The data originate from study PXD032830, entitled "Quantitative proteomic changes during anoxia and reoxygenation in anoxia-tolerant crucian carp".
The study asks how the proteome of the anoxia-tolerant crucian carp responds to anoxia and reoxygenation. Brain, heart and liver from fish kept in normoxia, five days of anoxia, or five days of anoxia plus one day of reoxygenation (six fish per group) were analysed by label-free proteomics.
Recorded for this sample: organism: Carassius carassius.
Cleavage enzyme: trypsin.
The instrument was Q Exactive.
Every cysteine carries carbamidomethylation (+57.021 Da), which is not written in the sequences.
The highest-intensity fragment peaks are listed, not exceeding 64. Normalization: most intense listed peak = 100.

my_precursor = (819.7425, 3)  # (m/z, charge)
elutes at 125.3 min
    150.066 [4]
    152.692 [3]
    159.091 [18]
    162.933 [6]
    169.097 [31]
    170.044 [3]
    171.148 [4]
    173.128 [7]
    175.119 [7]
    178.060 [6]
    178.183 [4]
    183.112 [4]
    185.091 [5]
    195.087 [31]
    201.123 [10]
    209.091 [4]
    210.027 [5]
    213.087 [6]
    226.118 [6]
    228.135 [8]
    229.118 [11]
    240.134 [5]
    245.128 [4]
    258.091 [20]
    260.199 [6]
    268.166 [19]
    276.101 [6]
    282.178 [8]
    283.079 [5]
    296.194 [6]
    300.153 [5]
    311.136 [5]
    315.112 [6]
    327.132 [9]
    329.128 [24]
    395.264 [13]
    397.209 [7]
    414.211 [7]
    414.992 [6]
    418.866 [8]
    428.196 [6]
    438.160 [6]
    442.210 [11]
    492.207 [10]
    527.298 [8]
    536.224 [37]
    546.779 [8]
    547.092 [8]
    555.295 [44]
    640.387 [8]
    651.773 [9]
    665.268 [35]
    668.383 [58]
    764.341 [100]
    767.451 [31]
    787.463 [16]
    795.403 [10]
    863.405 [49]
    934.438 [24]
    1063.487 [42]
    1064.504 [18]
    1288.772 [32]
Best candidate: CPALLIVGDTSPAVEAVVECNSR
Probability correct: 0.99
Monoisotopic mass: 2456.2039 Da
Precursor error: +0.7 ppm
Bond coverage: 13 of 22
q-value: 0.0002
Neutral mass: 2456.206 Da
Ions assigned:
    150.066 [4] (?)
    152.692 [3] (?)
    159.091 [18] (?)
    162.933 [6] (?)
    169.097 [31] (PA internal)
    170.044 [3] (?)
    171.148 [4] (?)
    173.128 [7] (?)
    175.119 [7] (y1)
    178.060 [6] (?)
    178.183 [4] (?)
    183.112 [4] (?)
    185.091 [5] (SP internal)
    195.087 [31] (?)
    201.123 [10] (VE-28 internal)
    209.091 [4] (?)
    210.027 [5] (?)
    213.087 [6] (?)
    226.118 [6] (?)
    228.135 [8] (?)
    229.118 [11] (VE internal)
    240.134 [5] (?)
    245.128 [4] (y2-17)
    258.091 [20] (b2)
    260.199 [6] (?)
    268.166 [19] (PAV internal)
    276.101 [6] (?)
    282.178 [8] (?)
    283.079 [5] (?)
    296.194 [6] (?)
    300.153 [5] (AVE internal)
    311.136 [5] (?)
    315.112 [6] (?)
    327.132 [9] (?)
    329.128 [24] (b3)
    395.264 [13] (PALL internal)
    397.209 [7] (PAVE internal)
    414.211 [7] (?)
    414.992 [6] (?)
    418.866 [8] (?)
    428.196 [6] (?)
    438.160 [6] (?)
    442.210 [11] (b4)
    492.207 [10] (?)
    527.298 [8] (a5)
    536.224 [37] (y4)
    546.779 [8] (?)
    547.092 [8] (?)
    555.295 [44] (b5)
    640.387 [8] (a6)
    651.773 [9] (?)
    665.268 [35] (y5)
    668.383 [58] (b6)
    764.341 [100] (y6)
    767.451 [31] (b7)
    787.463 [16] (?)
    795.403 [10] (?)
    863.405 [49] (y7)
    934.438 [24] (y8)
    1063.487 [42] (y9)
    1064.504 [18] (?)
    1288.772 [32] (?)